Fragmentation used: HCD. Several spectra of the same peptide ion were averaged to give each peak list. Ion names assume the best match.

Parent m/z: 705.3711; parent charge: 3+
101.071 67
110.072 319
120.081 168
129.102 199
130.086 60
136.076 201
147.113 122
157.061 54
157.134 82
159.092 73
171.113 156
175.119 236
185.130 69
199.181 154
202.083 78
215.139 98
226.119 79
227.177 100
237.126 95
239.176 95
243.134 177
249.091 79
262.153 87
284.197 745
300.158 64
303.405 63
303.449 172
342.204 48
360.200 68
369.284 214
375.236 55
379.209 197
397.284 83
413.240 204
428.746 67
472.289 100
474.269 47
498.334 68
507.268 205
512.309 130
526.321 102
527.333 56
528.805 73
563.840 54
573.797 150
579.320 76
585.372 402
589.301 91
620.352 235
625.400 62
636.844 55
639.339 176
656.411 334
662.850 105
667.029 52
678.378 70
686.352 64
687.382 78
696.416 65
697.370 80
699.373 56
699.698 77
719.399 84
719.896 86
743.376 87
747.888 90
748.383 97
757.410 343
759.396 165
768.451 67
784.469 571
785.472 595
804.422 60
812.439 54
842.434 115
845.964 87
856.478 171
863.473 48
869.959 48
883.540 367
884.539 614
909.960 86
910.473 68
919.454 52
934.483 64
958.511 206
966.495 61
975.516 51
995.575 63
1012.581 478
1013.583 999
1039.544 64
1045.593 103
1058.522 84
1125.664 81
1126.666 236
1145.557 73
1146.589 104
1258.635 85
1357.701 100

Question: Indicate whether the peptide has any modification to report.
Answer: The answer is no.

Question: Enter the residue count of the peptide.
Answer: 19 amino acid residues.

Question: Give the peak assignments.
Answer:
m/z 175.119: y1
m/z 360.200: y3
m/z 507.268: y4
m/z 620.352: y5
m/z 757.410: y6
m/z 379.209: y6++
m/z 856.478: y7
m/z 428.746: y7++
m/z 528.805: y9++
m/z 636.844: y11++
m/z 667.029: y18+++
m/z 686.352: b6
m/z 743.376: b7
m/z 842.434: b8
m/z 1058.522: b10
m/z 1145.557: b11
m/z 1258.635: b12
m/z 1357.701: b13
m/z 747.888: b14++
m/z 804.422: b15++
m/z 699.373: prec-H2O+++
m/z 699.698: prec-NH3+++
m/z 110.072: imm H
m/z 120.081: imm F
m/z 748.383: b14++ iso1

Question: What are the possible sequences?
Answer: DREATIGVTDSLVHLFANR (confidence 0.99)